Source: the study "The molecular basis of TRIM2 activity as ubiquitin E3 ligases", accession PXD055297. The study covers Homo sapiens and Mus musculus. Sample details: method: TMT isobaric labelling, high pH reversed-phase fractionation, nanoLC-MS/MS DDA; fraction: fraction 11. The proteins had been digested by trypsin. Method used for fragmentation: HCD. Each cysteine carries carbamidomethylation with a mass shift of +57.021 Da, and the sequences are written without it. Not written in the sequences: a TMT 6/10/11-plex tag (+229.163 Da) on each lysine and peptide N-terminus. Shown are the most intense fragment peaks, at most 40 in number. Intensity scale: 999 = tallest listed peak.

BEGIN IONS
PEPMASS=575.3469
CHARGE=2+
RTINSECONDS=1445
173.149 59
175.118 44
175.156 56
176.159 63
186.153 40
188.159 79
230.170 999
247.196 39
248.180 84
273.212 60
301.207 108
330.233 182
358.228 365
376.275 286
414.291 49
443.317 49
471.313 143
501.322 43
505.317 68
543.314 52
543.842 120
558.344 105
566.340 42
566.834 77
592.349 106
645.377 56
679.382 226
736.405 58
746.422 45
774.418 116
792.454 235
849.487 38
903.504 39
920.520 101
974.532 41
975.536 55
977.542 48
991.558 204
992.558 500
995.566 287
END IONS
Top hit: AISSGEK
Reliability: 0.95
Molecular formula: C44[13C]8H90N10[15N]2O16 | Monoisotopic mass: 1148.6807 Da | Bonds covered: 5 of 6 | Precursor neutral mass: 1148.679 Da | Residues the ladder does not order: S4-G5
Annotated peaks: y1 at 376.275, y2 at 505.317, y5 at 736.405, y6 at 849.487, b1 at 301.207, b2 at 414.291, b3 at 501.322, b5 at 645.377, b6 at 774.418, a1 at 273.212, a6 at 746.422, p-H2O 2+ at 566.340, p-NH3 2+ at 566.834, tag ion at 230.170